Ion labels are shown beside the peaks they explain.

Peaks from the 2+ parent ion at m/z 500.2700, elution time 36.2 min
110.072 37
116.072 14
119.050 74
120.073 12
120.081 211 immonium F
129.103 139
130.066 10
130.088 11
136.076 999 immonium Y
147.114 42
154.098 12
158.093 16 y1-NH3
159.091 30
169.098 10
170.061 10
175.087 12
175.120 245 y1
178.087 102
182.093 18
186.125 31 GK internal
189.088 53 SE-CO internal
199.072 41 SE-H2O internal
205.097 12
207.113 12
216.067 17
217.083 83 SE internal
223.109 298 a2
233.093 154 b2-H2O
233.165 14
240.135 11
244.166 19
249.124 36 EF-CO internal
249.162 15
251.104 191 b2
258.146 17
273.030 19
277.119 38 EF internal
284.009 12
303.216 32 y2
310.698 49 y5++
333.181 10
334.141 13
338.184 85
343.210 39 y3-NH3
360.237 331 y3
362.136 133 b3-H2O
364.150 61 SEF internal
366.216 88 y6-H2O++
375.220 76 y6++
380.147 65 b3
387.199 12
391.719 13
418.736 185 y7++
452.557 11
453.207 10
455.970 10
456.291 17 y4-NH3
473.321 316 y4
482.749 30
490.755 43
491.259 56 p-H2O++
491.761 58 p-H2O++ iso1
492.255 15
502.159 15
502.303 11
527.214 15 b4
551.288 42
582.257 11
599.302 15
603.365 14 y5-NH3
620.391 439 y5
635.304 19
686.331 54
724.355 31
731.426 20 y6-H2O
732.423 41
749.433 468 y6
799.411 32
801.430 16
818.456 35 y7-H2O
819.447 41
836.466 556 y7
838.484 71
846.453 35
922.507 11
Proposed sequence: YSEFLGKR
Estimated confidence: 0.99
Other possibilities: nothing close
Modified residues: none; Elemental formula: C46H70N12O13; Calculated monoisotopic mass: 998.5185 Da; Precursor mass error: +6.9 ppm; Intensity explained: 80%; Bonds covered: 7 of 7; Neutral mass: 998.525 Da

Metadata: Taxon: Homo sapiens. Fragmentation | HCD.